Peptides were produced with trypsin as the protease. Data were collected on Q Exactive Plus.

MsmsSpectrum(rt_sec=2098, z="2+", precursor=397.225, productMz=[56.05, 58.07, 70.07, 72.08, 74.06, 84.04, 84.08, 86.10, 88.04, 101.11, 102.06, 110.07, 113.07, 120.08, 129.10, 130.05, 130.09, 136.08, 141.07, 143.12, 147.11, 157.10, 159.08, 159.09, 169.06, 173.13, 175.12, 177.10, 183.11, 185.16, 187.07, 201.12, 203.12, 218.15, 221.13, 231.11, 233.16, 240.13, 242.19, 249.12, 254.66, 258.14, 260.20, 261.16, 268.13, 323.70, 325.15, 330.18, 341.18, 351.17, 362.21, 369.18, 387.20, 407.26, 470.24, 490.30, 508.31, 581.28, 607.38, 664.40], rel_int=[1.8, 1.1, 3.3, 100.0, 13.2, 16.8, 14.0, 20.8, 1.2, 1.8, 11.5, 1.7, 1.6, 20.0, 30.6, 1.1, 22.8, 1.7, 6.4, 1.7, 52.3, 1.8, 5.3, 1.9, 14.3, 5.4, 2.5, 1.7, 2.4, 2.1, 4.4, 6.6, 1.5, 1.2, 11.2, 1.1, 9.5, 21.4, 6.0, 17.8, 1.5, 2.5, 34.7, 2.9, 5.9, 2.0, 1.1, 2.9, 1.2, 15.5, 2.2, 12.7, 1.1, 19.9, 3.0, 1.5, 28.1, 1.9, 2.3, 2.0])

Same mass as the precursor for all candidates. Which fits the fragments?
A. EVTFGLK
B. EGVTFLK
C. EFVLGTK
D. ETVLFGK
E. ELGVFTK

B, which is EGVTFLK. Matching the b and y ions to the spectrum gives 3 for A, 8 for B, 2 for C, 2 for D and 2 for E.

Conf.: 99%
Ion assignments: 147.11 [y1], 260.20 [y2], 407.26 [y3], 508.31 [y4], 254.66 [y4^2+], 607.38 [y5], 664.40 [y6], 187.07 [b2], 129.10 [y1-H2O], 130.09 [y1-NH3], 242.19 [y2-H2O], 490.30 [y4-H2O], 323.70 [y6-H2O^2+], 169.06 [b2-H2O], 268.13 [b3-H2O], 369.18 [b4-H2O], 102.06 [a1], 159.08 [a2], 258.14 [a3], 157.10 [int(GV)], 173.13 [int(VT-CO)], 183.11 [int(VT-H2O)], 201.12 [int(VT)], 221.13 [int(TF-CO)], 231.11 [int(TF-H2O)], 233.16 [int(FL-CO)], 249.12 [int(TF)], 261.16 [int(FL)], 362.21 [int(TFL)], 72.08 [Imm-V], 74.06 [Imm-T], 84.04 [Imm-E-H2O], 84.08 [Imm-K-NH3], 86.10 [Imm-L/I], 101.11 [Imm-K], 120.08 [Imm-F]